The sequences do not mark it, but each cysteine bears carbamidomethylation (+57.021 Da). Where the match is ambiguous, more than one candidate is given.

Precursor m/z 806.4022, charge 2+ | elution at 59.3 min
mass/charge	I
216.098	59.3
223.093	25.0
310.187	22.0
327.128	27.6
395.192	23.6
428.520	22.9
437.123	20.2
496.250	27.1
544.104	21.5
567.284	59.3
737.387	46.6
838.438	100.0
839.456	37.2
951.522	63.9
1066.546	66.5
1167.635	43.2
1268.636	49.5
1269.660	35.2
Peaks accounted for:
216.098 → b2
327.128 → b3-NH3
496.250 → y4
567.284 → y5
737.387 → y7
838.438 → y8
951.522 → y9
1066.546 → y10
1268.636 → y12
Putative IDs:
- SQQTTDITGIATGYR - very high, 99%
Precursor error: -0.1 ppm
Intensity explained: 67%
Cleavages seen: 8 of 14
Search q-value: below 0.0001
Organism: Streptococcus pneumoniae
Precursor neutral mass: 1610.790 Da
Order not fixed by the main ion series: S1-Q2, G9-I10, T12-R15

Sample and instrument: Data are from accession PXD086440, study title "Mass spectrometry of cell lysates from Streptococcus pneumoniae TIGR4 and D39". The study's record names Streptococcus pneumoniae TIGR4 and Streptococcus pneumoniae D39. Recorded for this sample: strain: TIGR4; genotype: wild type; material: cell lysate; extract: size-exclusion fractions 4-5, >10 kDa, SDS-PAGE band. Proteolysis: trypsin. Instrument used: Q Exactive HF.